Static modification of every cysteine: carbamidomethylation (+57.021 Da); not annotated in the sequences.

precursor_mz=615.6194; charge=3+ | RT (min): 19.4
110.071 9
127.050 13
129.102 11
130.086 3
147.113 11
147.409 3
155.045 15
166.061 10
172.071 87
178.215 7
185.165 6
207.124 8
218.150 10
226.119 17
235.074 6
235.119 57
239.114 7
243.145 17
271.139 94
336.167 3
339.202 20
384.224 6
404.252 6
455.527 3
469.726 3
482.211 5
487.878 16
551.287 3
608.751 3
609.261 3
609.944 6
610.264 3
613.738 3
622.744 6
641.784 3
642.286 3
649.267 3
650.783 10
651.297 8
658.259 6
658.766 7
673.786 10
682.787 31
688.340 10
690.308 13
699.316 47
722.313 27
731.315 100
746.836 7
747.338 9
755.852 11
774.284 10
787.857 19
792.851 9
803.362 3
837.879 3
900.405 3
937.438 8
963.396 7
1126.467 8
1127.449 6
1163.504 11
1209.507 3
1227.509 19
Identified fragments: {"147.113": "y1", "218.150": "y2", "404.252": "y4", "551.287": "y5", "688.340": "y6", "803.362": "y7", "963.396": "y8", "482.211": "y8++", "1126.467": "y9", "1227.509": "y10", "682.787": "y11++", "731.315": "y12++", "787.857": "y13++", "172.071": "b2", "271.139": "b3", "384.224": "b4", "129.102": "y1-H2O", "130.086": "y1-NH3", "336.167": "y6-NH3++", "1163.504": "y10-CH4SO", "1209.507": "y10-H2O", "650.783": "y11-CH4SO++", "673.786": "y11-H2O++", "699.316": "y12-CH4SO++", "722.313": "y12-H2O++", "755.852": "y13-CH4SO++", "155.045": "b2-NH3", "243.145": "a3", "609.944": "parent-NH3+++", "207.124": "int PH-CO", "235.074": "int M(+15.99)S", "235.119": "int PH", "239.114": "int HT", "774.284": "int PHTYCD", "110.071": "immonium H"}
Ranking:
- GNVIPHTYCDHM(+15.99)SVAK, 99%
Modified residues: oxidation on M12
Molecular formula: C78H121N23O25S2
Error: +1.0 ppm
Intensity explained: 77%
Bond coverage: 13 of 15
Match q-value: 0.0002

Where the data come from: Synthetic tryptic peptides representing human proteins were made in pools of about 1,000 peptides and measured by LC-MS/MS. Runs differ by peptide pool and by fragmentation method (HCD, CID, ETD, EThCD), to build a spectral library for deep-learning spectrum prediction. Conditions of this sample: run type: standard; material: synthetic tryptic peptide pool. The instrument was Orbitrap Fusion ETD, and the fragmentation method was HCD. These are synthetic peptides, not a digest.